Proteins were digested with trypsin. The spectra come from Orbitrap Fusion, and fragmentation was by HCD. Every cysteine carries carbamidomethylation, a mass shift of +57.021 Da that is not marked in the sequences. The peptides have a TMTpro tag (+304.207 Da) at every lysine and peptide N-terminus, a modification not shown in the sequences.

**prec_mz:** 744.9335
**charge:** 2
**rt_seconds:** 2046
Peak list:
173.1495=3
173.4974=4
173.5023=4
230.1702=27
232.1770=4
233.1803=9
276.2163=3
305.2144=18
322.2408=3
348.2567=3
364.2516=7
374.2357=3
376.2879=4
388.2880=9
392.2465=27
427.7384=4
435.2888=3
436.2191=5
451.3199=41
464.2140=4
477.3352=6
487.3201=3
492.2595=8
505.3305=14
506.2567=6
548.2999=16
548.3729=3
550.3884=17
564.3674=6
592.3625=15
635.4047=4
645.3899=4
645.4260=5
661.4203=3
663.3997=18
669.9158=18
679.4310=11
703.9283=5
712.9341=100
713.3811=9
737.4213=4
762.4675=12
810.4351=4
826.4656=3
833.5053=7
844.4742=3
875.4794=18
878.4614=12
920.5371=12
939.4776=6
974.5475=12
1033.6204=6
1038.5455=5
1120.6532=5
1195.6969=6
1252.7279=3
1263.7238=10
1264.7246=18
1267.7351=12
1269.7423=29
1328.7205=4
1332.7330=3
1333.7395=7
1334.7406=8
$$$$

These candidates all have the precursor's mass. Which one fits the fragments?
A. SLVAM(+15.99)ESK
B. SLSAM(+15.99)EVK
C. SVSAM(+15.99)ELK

B
A count of matched b and y ions gives 4 for A, 11 for B and 3 for C.

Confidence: 99%
Annotation: y1 (451.32), y2 (550.39), y3 (679.43), y4 (826.47), b1 (392.25), b2 (505.33), b3 (592.36), b4 (663.40), b5 (810.44), b6 (939.48), b7 (1038.55), y3-H2O (661.42), y4-CH4SO (762.47), y5-CH4SO (833.51), y6-CH4SO (920.54), y7-CH4SO (1033.62), b2-H2O (487.32), b4-H2O (645.39), b6-CH4SO (875.48), b7-CH4SO (974.55), a1 (364.25), a2 (477.34), a3 (564.37), a4 (635.40), precursor-CH4SO²⁺ (712.93), whole tag (305.21)